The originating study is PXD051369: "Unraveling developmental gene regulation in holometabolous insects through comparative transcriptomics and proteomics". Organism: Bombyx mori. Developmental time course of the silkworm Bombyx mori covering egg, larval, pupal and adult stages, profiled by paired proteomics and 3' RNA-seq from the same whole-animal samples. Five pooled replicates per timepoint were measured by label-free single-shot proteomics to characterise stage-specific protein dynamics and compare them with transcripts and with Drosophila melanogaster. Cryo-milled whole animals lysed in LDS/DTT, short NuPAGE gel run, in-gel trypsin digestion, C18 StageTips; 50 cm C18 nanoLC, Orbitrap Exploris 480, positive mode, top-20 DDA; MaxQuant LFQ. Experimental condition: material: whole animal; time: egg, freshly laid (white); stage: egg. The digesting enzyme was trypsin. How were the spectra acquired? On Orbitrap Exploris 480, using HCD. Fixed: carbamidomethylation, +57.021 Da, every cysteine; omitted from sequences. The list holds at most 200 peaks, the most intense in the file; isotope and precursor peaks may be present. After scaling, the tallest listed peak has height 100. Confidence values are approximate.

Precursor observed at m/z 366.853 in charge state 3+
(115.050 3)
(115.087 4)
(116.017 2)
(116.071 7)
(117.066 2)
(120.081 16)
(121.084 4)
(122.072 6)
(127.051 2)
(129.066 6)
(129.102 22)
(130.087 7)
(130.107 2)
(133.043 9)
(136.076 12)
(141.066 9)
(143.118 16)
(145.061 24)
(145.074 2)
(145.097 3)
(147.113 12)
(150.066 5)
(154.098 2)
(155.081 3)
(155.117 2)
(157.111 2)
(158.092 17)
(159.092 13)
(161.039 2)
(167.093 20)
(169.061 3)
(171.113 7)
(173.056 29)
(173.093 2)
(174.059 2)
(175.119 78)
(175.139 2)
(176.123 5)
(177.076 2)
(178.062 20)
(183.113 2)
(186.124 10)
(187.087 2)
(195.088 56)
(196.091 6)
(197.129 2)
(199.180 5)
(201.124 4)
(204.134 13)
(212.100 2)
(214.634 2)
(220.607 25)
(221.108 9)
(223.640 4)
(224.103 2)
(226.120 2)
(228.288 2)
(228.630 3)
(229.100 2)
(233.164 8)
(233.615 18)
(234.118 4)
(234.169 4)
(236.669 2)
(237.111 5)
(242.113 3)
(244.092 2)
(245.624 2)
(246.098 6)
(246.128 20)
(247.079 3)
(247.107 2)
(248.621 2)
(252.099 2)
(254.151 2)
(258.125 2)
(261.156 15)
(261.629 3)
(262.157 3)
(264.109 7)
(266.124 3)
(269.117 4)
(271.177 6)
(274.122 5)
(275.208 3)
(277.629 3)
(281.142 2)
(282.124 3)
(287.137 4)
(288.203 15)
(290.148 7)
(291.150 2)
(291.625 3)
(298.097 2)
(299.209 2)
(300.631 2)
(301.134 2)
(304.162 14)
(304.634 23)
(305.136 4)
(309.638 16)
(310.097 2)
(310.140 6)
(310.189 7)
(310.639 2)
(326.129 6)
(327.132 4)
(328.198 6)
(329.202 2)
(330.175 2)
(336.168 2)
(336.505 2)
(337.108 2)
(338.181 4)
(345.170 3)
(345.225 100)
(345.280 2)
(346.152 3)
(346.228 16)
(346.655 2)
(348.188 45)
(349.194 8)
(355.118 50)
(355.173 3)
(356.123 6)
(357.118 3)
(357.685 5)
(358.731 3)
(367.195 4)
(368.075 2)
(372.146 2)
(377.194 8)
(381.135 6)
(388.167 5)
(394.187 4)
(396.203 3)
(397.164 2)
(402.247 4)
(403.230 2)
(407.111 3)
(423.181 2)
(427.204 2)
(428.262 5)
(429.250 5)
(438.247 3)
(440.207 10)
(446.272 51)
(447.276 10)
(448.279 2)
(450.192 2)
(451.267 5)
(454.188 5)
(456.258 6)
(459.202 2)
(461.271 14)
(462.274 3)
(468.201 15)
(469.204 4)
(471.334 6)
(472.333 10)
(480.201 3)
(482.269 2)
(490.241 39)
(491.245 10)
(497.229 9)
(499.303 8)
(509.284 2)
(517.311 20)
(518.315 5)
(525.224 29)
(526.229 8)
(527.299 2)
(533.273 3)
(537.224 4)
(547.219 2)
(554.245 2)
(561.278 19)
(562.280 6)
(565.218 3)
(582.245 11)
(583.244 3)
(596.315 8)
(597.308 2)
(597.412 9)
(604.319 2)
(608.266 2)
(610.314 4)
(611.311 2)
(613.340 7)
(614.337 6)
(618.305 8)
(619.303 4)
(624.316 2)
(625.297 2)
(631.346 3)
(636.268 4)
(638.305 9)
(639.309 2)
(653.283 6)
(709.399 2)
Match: GHCLNATGLR - 0.99
PTMs: only the fixed ones; Chemical formula: C44H75N17O14S; Calculated mass: 1097.5400 Da; Share of listed intensity explained: 45%; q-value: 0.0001; Precursor neutral mass: 1097.537 Da; Residues whose order the peaks leave open: G1-H2
Annotation:
mz,ion
175.119,y1 +R
288.203,y2 +L
345.225,y3 +G
446.272,y4 +T
223.640,y4²⁺
517.311,y5 +A
631.346,y6 +N
195.088,b2 +GH
355.118,b3 +C
178.062,b3²⁺
468.201,b4 +L
582.245,b5 +N
291.625,b5²⁺
653.283,b6 +A
158.092,y1-NH3
271.177,y2-NH3
328.198,y3-NH3
428.262,y4-H2O
429.250,y4-NH3
214.634,y4-H2O²⁺
499.303,y5-H2O
613.340,y6-H2O
177.076,b2-H2O
337.108,b3-H2O
450.192,b4-H2O
565.218,b5-NH3
167.093,a2
440.207,a4
143.118,internal GL-CO
145.097,internal AT-CO
155.081,internal AT-H2O
171.113,internal GL
173.093,internal AT
246.128,internal CL-CO
274.122,internal CL
287.137,internal NAT
298.097,internal HC
388.167,internal CLN
459.202,internal CLNA
525.224,internal HCLN
133.043,C(cam) immonium
176.123,y1 M+1
196.091,b2 M+1
329.202,y3-NH3 M+1
346.228,y3 M+1
356.123,b3 M+1
447.276,y4 M+1
448.279,y4 M+2
469.204,b4 M+1
518.315,y5 M+1
526.229,internal HCLN M+1
583.244,b5 M+1